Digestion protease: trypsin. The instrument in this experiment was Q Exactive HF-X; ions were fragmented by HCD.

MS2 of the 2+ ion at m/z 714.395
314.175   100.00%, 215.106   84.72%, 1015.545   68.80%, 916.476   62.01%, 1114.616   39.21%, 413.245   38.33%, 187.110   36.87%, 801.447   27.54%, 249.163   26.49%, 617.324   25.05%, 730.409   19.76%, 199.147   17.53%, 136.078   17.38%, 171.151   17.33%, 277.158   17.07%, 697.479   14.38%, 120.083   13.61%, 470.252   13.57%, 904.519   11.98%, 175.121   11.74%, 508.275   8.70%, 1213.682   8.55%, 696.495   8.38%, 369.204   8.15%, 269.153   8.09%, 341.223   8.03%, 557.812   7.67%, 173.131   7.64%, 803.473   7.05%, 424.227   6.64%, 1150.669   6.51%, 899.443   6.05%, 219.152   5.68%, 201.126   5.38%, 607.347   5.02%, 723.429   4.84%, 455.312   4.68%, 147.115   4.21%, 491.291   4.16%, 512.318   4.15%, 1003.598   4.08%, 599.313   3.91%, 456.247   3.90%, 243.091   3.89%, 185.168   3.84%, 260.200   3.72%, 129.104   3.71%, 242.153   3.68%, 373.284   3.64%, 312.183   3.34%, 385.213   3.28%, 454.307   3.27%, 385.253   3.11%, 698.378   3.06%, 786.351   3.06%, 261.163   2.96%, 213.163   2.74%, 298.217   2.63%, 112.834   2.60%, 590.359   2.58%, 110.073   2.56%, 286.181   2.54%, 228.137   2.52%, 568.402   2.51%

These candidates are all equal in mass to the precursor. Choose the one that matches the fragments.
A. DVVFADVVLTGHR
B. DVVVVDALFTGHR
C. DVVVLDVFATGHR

The peptide is DVVVVDALFTGHR (B). Totals of matched b and y ions: 10 for A, 19 for B and 13 for C.

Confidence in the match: very high
Ion assignments: 110.073 imm. H | 120.083 imm. F | 171.151 internal VV-CO | 175.121 y1 | 187.110 a2 | 199.147 internal VV | 215.106 b2 | 261.163 internal LF | 286.181 a3 | 298.217 internal VVV | 312.183 y2 | 314.175 b3 | 369.204 y3 | 385.213 internal VVDA | 385.253 a4 | 413.245 b4 | 470.252 y4 | 508.275 y9++ | 512.318 b5 | 557.812 y10++ | 599.313 y5-H2O | 607.347 y11++ | 617.324 y5 | 698.378 b7 | 730.409 y6 | 801.447 y7 | 899.443 y8-NH3 | 916.476 y8 | 1015.545 y9 | 1114.616 y10 | 1213.682 y11